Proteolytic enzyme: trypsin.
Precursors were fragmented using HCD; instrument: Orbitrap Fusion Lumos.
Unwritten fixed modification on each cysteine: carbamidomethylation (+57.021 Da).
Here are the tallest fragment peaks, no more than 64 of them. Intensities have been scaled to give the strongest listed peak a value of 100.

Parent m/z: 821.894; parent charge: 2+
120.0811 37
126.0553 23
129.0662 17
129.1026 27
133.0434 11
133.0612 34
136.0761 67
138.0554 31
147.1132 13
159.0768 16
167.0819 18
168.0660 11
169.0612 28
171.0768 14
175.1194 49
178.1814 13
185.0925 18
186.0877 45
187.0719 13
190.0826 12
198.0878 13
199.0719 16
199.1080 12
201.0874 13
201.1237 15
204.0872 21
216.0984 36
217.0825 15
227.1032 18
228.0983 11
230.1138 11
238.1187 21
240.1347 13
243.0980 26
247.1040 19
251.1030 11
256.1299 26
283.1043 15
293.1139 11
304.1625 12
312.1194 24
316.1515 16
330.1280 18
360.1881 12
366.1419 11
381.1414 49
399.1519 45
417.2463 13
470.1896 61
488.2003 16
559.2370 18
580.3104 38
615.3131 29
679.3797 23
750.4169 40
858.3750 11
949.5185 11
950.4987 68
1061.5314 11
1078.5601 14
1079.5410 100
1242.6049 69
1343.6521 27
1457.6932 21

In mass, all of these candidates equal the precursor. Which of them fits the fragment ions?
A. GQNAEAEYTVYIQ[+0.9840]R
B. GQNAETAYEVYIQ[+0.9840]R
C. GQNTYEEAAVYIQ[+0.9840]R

Candidate C. Matched fragment ions of the b and y series: 8 for A, 8 for B and 12 for C.

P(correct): 0.99
Peak identities: 136.0761: immonium Y, 169.0612: b2-17, 175.1194: y1, 186.0877: b2, 283.1043: b3-17, 304.1625: y2, 312.1194: internal EEA-18, 330.1280: internal EEA, 417.2463: y3, 580.3104: y4, 679.3797: y5, 750.4169: y6, 950.4987: y8, 1061.5314: y9-18, 1079.5410: y9, 1242.6049: y10, 1343.6521: y11, 1457.6932: y12